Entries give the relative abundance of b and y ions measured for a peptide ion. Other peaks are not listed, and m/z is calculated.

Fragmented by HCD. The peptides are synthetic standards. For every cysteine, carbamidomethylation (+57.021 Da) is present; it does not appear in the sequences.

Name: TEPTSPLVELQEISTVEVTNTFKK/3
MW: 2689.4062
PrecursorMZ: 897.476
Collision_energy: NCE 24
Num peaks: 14
231.098 52 b2+
516.230 6 b5+
738.414 6 y6+
837.483 6 y7+
933.496 15 y16++
966.525 9 y8+
983.031 9 y17++
1065.594 3 y9+
1088.099 88 y19++
1131.615 39 y20++
1166.642 3 y10+
1182.139 15 y21++
1230.665 100 y22++
1253.674 9 y11+

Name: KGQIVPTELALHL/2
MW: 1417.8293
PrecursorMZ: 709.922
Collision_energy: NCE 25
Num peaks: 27
132.102 1 y1+
186.124 4 b2+
269.161 82 y2+
314.182 8 b3+
382.245 15 y3+
427.266 15 b4+
447.258 3 y8++
453.282 7 y4+
483.785 4 b9++
519.303 9 b10++
526.335 64 b5+
566.366 6 y5+
575.845 2 b11++
617.364 2 y11++
644.375 100 b12++
645.874 2 y12++
695.409 2 y6+
724.435 2 b7+
796.456 2 y7+
853.478 6 b8+
893.509 74 y8+
966.562 5 b9+
992.578 17 y9+
1037.599 16 b10+
1105.662 6 y10+
1150.683 56 b11+
1290.742 9 y12+

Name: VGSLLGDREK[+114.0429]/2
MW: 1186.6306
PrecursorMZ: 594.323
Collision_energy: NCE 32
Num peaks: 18
157.097 8 b2+
244.129 19 b3+
261.156 3 y1+
357.213 6 b4+
416.220 4 y6++
470.297 2 b5+
472.762 2 y7++
516.278 1 y8++
544.788 2 y9++
546.299 8 y3+
661.326 12 y4+
718.348 100 y5+
798.447 2 b8+
831.432 65 y6+
927.489 2 b9+
944.516 10 y7+
1031.548 7 y8+
1088.569 14 y9+